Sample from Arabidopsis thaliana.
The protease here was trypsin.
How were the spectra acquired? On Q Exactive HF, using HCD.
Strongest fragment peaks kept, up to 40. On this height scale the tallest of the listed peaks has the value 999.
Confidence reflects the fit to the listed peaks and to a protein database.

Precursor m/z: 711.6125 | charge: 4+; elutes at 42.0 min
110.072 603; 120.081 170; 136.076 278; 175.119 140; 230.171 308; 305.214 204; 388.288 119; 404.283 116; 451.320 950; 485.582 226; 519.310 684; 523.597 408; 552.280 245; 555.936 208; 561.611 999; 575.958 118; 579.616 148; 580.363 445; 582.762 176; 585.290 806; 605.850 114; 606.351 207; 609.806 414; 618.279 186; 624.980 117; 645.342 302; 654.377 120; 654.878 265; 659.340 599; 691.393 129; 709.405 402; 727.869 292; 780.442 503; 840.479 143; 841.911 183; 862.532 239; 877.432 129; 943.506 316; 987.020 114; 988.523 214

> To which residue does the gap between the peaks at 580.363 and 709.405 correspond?
Subtraction gives 129.042, which matches the residue mass of glutamate (E) (129.043).

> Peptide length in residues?
The peptide is 19 residues long.

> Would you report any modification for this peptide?
Yes, this peptide carries a TMTpro tag on the N-terminus and a TMTpro tag on K19.

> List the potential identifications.
[+304.2071]-VDERGENNVHNNAFYAEEK[+304.2071]
Posterior probability: 99%

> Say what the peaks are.
H immonium = 110.072, F immonium = 120.081, Y immonium = 136.076, tag ion = 305.214, b1+ = 404.283, y1+ = 451.320, b10+++ = 485.582, b2+ = 519.310, b11+++ = 523.597, b12+++ = 561.611, y2+ = 580.363, b13+++ = 585.290, b8++ = 609.806, b9++ = 659.340, y3-H2O+ = 691.393, y3+ = 709.405, b10++ = 727.869, y4+ = 780.442, b12++ = 841.911, b13++ = 877.432, y5+ = 943.506